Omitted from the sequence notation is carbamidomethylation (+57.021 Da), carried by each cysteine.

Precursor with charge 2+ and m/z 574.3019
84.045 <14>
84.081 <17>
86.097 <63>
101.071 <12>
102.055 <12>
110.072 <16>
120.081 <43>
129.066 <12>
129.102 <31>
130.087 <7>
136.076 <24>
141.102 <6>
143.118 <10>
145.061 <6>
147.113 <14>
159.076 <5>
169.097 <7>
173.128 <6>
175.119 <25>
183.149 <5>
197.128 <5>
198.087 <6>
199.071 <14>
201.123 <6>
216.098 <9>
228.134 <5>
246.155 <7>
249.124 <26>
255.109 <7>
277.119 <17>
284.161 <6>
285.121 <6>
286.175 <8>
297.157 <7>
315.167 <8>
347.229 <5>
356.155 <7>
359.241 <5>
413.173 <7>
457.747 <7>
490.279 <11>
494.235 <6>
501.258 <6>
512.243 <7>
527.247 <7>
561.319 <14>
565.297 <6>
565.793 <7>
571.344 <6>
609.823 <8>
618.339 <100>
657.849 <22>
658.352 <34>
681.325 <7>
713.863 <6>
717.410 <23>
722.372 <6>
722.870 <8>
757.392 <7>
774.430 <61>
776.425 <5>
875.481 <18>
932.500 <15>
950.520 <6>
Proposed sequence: AGSGTGVGAMLAR
Chance of being right: 99%
Modified residues: none
Formula: C46H82N16O16S
Mass error: +6.7 ppm
Explained intensity: 50%
From protein: CXXC-type zinc finger protein 1 (CXXC1, Q9P0U4)
Protein positions: 122-134
Residues whose order the peaks leave open: A1-G2
Fragment matches: 175.119 = y1, 246.155 = y2, 359.241 = y3, 490.279 = y4, 561.319 = y5, 618.339 = y6, 717.410 = y7, 774.430 = y8, 875.481 = y9, 932.500 = y10, 129.066 = b2, 216.098 = b3, 457.747 = y10-18^2, 198.087 = b3-18, 255.109 = b4-18, 356.155 = b5-18, 512.243 = b7-18, 101.071 = a2, 565.297 = precursor-18^2, 145.061 = int GS, 159.076 = int GT, 228.134 = int VGA, 315.167 = int GTGV, 86.097 = immonium L/I, 565.793 = precursor-18^2 isotope

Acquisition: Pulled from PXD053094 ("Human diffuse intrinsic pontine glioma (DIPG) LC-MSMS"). Sample: Homo sapiens. The sample: material: anti-Flag immunoprecipitate from whole-cell lysate; extract: Flag affinity pull-down, SDS-PAGE gel bands. Peptides were produced with trypsin as the protease. Fragmentation: HCD; instrument: Q Exactive HF.